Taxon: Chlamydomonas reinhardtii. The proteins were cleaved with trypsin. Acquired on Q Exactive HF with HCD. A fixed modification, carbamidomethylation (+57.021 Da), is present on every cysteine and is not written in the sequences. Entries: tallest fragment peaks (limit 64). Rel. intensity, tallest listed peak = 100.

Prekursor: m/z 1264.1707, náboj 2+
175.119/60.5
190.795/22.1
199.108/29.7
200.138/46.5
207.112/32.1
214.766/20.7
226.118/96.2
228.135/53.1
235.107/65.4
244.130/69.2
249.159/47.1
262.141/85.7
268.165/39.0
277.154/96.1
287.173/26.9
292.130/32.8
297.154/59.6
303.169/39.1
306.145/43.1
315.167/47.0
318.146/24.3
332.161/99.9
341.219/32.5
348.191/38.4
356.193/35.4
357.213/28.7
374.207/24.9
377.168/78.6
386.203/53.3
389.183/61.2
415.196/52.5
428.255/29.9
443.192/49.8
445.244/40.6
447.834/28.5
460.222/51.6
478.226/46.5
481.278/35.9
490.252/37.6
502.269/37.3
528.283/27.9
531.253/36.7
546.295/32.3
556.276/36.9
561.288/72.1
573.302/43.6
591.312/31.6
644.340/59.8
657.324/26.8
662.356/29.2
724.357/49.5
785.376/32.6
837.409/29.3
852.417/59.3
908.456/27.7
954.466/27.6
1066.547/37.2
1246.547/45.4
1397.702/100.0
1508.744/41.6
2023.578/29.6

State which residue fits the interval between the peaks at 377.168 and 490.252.
With a residue mass of 113.084, leucine or isoleucine (L/I) matches the gap of 113.084.

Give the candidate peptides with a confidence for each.
IYAATAAINIQPAYLTGAYAIDDK
Probability: 99%

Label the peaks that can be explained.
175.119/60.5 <unknown>
190.795/22.1 <unknown>
199.108/29.7 <unknown>
200.138/46.5 <unknown>
207.112/32.1 <unknown>
214.766/20.7 <unknown>
226.118/96.2 <unknown>
228.135/53.1 <unknown>
235.107/65.4 <unknown>
244.130/69.2 <y2-18>
249.159/47.1 <a2>
262.141/85.7 <y2>
268.165/39.0 <unknown>
277.154/96.1 <b2>
287.173/26.9 <unknown>
292.130/32.8 <int(GAY)>
297.154/59.6 <unknown>
303.169/39.1 <unknown>
306.145/43.1 <int(YAA)>
315.167/47.0 <int(AATA)>
318.146/24.3 <unknown>
332.161/99.9 <int(PAY)>
341.219/32.5 <int(INI)>
348.191/38.4 <b3>
356.193/35.4 <int(NIQ)>
357.213/28.7 <int(TAAI)>
374.207/24.9 <unknown>
377.168/78.6 <y3>
386.203/53.3 <unknown>
389.183/61.2 <unknown>
415.196/52.5 <unknown>
428.255/29.9 <unknown>
443.192/49.8 <unknown>
445.244/40.6 <int(PAYL)>
447.834/28.5 <unknown>
460.222/51.6 <int(QPAY)>
478.226/46.5 <unknown>
481.278/35.9 <unknown>
490.252/37.6 <y4>
502.269/37.3 <b5-18>
528.283/27.9 <unknown>
531.253/36.7 <unknown>
546.295/32.3 <int(PAYLT)>
556.276/36.9 <unknown>
561.288/72.1 <y5>
573.302/43.6 <b6-18>
591.312/31.6 <b6>
644.340/59.8 <b7-18>
657.324/26.8 <unknown>
662.356/29.2 <b7>
724.357/49.5 <y6>
785.376/32.6 <unknown>
837.409/29.3 <unknown>
852.417/59.3 <y8>
908.456/27.7 <unknown>
954.466/27.6 <unknown>
1066.547/37.2 <y10>
1246.547/45.4 <unknown>
1397.702/100.0 <y13>
1508.744/41.6 <y14-17>
2023.578/29.6 <unknown>

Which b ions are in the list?
b2, b3, b6 and b7.

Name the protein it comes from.
Uncharacterized protein (CHLRE_09g392867v5, A0A2K3DCH9), residues 1677 to 1700 (other genes whose proteins hold it: 1).

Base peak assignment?
The m/z 1397.702 peak is y13, meaning the last 13 residues (PAYLTGAYAIDDK), charge 1+.

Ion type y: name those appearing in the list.
y2, y3, y4, y5, y6, y8, y10 and y13.